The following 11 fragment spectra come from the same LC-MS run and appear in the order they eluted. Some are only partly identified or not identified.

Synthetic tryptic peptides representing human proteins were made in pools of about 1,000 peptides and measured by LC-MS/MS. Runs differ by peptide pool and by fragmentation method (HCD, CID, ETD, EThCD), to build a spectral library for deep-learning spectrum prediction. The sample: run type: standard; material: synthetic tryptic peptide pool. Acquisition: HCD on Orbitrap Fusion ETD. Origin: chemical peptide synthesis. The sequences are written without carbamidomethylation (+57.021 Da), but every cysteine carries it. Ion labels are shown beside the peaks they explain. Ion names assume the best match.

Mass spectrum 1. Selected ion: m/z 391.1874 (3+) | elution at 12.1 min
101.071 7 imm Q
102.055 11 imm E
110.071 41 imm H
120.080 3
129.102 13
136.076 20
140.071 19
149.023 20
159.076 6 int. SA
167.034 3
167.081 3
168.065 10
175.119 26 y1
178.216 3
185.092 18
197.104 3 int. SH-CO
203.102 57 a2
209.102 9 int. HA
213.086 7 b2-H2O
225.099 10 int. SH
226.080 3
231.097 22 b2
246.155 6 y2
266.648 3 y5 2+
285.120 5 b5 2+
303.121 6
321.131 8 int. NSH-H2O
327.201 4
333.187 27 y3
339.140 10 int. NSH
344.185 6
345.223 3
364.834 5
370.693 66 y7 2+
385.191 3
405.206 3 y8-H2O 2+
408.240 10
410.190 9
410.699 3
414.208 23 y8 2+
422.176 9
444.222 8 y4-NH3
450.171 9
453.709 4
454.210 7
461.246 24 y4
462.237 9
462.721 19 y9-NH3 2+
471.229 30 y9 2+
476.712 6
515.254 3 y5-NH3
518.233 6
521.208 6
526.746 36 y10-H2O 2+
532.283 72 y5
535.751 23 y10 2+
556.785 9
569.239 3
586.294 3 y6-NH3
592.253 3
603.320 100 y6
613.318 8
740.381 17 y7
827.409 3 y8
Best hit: TENSHAAQSAR
Conf.: 0.99
Modifications: none; Error: +2.2 ppm

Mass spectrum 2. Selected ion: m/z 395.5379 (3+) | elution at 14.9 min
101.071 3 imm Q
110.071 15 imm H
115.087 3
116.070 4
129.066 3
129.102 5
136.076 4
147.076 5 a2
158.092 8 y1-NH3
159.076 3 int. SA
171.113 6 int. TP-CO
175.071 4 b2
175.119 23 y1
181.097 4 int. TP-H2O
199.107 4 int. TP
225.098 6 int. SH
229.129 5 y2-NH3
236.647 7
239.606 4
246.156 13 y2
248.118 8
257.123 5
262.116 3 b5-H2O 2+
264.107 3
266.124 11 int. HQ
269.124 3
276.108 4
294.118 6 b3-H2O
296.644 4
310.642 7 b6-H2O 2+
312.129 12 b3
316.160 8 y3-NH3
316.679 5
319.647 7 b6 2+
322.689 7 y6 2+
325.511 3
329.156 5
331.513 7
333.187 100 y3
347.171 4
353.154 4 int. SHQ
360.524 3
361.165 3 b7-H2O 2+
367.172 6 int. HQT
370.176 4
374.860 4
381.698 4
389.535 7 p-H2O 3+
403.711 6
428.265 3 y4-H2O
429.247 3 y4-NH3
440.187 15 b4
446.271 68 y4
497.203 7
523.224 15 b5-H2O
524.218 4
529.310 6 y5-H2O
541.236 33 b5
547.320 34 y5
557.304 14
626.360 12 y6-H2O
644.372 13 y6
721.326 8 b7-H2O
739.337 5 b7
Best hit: SSHQTPTLSAR
Conf.: 0.99
Modifications: none; Error: -2.3 ppm

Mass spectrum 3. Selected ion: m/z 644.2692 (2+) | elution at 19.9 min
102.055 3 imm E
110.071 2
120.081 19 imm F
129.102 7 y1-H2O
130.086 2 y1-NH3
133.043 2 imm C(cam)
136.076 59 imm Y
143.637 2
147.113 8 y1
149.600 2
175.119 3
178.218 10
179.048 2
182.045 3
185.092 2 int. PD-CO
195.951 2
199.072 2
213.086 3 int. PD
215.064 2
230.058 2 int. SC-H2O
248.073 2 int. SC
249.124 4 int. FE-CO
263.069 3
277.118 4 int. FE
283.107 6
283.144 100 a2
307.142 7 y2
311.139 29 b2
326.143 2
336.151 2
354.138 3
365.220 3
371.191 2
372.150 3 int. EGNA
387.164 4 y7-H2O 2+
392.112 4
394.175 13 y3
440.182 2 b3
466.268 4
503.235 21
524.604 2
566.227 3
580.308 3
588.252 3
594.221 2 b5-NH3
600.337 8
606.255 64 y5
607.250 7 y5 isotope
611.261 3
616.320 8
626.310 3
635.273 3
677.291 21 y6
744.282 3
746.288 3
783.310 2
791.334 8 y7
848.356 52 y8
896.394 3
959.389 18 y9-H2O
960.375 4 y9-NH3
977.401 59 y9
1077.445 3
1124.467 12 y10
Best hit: YFEGNAPDSCK
Conf.: 0.99
Modifications: only the fixed ones; Error: +0.1 ppm

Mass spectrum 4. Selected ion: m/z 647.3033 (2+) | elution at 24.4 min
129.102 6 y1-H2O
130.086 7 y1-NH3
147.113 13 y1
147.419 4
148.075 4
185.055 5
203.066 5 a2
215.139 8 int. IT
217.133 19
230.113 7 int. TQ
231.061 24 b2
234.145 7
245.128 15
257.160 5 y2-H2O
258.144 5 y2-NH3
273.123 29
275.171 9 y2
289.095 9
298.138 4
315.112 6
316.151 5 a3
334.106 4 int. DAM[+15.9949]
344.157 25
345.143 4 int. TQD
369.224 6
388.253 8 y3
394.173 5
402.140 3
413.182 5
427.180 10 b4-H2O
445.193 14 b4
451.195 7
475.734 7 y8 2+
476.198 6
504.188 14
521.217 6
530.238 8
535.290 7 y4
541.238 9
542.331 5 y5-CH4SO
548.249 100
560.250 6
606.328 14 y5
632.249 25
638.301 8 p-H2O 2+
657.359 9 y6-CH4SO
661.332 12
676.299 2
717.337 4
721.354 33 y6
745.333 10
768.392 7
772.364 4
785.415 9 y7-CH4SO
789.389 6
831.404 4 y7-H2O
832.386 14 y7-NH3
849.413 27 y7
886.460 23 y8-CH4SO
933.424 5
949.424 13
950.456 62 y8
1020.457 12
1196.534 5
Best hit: DDITQDAM[+15.9949]IQK
Conf.: 0.99
Modifications: oxidation on M8; Error: +0.2 ppm

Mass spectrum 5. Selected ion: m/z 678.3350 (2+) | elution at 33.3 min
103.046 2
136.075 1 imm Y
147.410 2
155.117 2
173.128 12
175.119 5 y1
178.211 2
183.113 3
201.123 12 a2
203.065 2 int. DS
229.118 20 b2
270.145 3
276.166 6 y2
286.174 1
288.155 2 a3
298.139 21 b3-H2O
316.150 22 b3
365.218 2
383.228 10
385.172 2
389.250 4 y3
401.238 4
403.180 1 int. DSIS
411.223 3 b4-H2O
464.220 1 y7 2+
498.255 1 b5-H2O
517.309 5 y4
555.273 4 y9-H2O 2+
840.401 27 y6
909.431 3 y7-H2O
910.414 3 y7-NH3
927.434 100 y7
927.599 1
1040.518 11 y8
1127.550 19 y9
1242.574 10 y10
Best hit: LDSISYCQLTR
Conf.: 0.99
Modifications: only the fixed ones; Error: +0.3 ppm

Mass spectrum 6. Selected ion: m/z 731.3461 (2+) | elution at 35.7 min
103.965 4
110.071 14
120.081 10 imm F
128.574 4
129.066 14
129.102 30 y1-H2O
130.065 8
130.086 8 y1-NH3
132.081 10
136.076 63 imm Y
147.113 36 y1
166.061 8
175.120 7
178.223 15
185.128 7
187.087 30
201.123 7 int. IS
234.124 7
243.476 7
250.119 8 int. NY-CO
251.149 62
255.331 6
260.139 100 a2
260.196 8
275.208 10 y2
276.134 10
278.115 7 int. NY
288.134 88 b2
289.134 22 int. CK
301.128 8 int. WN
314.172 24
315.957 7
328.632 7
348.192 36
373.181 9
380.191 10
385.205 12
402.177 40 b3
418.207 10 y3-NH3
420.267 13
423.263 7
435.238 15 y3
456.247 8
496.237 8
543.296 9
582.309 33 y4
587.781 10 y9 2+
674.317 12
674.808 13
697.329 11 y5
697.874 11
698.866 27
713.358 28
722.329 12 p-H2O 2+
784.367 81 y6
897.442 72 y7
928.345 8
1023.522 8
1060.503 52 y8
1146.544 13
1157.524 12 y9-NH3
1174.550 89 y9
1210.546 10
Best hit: TWNYISDFCKK
Conf.: 0.99
Modifications: only the fixed ones; Error: +1.2 ppm

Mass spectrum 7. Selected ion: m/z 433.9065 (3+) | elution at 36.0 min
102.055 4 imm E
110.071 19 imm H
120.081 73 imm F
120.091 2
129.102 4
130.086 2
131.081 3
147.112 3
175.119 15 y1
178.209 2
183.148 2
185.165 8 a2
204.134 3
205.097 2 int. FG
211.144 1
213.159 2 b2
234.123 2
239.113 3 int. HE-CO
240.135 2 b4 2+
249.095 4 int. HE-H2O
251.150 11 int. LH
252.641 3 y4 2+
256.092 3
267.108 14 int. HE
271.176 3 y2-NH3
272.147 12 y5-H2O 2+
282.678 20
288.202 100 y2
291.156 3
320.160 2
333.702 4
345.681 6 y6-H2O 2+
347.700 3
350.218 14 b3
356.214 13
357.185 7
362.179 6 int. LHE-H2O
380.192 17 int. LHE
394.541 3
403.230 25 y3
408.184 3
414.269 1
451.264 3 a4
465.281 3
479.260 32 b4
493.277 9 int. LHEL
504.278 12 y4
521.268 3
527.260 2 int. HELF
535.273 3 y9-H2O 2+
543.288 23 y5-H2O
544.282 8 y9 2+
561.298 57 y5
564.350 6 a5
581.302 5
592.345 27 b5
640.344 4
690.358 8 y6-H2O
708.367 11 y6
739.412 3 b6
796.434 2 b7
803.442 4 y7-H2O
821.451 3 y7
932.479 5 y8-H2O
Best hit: VLHELFGTDIR
Conf.: 0.99
Modifications: none; Error: -0.5 ppm

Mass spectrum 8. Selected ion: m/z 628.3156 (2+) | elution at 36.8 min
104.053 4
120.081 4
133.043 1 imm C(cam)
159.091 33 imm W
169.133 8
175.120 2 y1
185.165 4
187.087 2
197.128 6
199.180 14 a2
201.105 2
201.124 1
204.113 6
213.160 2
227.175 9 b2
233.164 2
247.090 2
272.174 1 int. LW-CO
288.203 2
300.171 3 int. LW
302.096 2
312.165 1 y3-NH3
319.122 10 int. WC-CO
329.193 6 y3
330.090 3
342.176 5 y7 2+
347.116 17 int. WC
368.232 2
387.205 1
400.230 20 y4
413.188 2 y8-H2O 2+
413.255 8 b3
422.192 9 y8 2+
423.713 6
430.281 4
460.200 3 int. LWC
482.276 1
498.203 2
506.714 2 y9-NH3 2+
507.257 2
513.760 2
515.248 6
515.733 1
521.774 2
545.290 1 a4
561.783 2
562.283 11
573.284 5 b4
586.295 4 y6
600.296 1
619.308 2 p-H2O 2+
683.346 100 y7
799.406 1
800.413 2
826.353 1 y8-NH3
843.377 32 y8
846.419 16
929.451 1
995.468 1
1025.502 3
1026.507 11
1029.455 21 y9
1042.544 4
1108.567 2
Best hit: LLWCPADAPGR
Conf.: 0.99
Modifications: only the fixed ones; Error: -1.0 ppm

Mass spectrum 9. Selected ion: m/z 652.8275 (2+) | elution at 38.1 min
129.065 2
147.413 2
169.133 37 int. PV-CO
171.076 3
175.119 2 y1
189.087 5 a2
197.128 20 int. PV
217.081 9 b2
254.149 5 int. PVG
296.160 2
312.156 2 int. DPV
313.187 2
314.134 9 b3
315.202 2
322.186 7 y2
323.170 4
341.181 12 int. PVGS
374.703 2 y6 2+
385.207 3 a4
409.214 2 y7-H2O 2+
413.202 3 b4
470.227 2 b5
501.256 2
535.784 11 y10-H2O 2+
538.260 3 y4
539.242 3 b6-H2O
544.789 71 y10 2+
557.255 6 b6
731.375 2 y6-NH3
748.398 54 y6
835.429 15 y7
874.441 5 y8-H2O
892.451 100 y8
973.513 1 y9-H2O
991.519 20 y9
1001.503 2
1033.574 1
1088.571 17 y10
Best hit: TDPVGSPLSEFR
Conf.: 0.99
Modifications: none; Error: -0.3 ppm

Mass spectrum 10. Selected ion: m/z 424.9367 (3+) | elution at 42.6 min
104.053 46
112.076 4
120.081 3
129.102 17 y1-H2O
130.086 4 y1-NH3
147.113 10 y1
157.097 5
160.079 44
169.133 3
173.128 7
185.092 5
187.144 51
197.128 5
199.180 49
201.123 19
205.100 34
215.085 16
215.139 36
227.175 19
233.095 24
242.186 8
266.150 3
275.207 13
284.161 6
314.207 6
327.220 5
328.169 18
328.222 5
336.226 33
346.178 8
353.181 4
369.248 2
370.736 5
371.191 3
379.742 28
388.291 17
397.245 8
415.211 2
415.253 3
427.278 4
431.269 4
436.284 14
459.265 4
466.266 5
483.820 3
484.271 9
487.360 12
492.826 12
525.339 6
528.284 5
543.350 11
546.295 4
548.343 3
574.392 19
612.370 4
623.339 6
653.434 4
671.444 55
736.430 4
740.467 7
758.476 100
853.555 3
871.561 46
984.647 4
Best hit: SVTLLEAKGKVK
Conf.: 0.60
Alternative assignments: LILDLSMKVLK (0.15)
Different peptides fit this precursor.

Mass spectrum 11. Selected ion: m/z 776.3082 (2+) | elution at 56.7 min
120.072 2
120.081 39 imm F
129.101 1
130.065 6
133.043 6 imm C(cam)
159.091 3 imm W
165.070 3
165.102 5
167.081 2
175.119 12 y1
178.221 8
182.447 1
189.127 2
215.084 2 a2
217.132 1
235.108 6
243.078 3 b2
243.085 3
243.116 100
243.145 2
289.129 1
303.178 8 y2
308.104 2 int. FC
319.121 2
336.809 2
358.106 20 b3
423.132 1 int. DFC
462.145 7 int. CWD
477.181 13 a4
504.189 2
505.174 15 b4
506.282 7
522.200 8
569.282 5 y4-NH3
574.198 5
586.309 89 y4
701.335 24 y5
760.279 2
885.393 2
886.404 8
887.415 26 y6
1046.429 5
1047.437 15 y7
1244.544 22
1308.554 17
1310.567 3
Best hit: [-17.0265]-QMDFCWDPWQR
Conf.: 0.99
Modifications: cyclisation to pyroglutamate on the N-terminus; Error: -3.4 ppm